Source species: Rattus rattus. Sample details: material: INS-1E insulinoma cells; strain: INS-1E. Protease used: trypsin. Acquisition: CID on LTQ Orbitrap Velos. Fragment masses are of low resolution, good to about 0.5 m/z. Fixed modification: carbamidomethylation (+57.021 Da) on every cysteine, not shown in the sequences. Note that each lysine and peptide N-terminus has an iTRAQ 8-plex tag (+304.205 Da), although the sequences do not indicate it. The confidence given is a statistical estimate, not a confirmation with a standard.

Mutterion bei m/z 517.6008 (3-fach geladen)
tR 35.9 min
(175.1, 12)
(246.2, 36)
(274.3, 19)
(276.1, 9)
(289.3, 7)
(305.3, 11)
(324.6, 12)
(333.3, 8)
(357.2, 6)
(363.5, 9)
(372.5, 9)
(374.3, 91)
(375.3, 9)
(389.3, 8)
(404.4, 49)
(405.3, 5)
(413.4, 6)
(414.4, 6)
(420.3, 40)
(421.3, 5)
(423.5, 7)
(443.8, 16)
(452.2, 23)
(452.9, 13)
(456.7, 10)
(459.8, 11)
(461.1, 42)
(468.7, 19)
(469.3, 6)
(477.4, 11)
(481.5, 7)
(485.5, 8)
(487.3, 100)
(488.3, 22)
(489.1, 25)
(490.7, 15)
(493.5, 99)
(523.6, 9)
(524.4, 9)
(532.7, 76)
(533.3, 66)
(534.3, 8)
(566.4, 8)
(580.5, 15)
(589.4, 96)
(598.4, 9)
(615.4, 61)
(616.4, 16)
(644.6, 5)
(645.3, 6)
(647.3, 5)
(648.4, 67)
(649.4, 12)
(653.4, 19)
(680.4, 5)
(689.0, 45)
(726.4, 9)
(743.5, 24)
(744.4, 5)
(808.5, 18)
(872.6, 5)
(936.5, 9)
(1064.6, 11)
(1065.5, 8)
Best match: DLDCQQLQAR (prob. 0.99)
PTMs: only the fixed ones; Formula: C56[13C]7H107N20[15N]O22S; Monoisotopic mass: 1549.7825 Da; Share of listed intensity explained: 63%; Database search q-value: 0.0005; Protein: Early endosome antigen 1 (Eea1, A0A8I6AIN6); Position in protein: 490-499; Measured neutral mass: 1549.781 Da
Peaks accounted for:
mz,ion
175.1,y1
246.2,y2
357.2,y3-NH3
372.5,y6 2+
374.3,y3
375.3,y3 iso1
420.3,b1
421.3,b1 iso1
452.2,y7 2+
459.8,b5-H2O 2+
468.7,b5 2+
469.3,y4-H2O
487.3,y4
488.3,y4 iso1
532.7,b6 2+
566.4,y9 2+
580.5,b7-H2O 2+
589.4,b7 2+
598.4,y5-NH3
615.4,y5
616.4,y5 iso1
648.4,b3
649.4,b3 iso1
653.4,b8 2+
689.0,b9 2+
726.4,y6-NH3
743.5,y6
744.4,y6 iso1
808.5,b4
936.5,b5
1064.6,b6
1065.5,b6 iso1